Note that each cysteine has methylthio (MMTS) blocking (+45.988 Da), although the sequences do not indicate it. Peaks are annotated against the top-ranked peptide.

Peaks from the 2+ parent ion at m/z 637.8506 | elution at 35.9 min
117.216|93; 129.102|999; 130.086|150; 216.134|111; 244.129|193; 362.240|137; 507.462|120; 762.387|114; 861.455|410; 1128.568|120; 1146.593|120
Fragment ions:
y(3) +SKK	362.240
y(7)	762.387
y(8) +V	861.455
y(11) +DGI	1146.593
b(2) +KD	244.129
b(11)	1128.568
y(1)-H2O	129.102
y(1)-NH3	130.086
a(2)	216.134
Putative peptide: KDGIVGDEVSKK, probability 99%
PTMs: none | Chemical formula: C54H95N15O20 | Calculated mass: 1273.6878 Da | Source protein: Peroxisomal membrane protein PEX14 (PEX14, P53112) | Residues: 56-67 | Order not fixed by the main ion series: G3-I4, G6-V9, S10-K11

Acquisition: Organism(s): Saccharomyces cerevisiae. Sample conditions: material: whole cell lysate, affinity pulldown eluate; medium: YPD; time: mid-exponential phase. The peptides come from proteins digested with trypsin. Spectra from Q Exactive.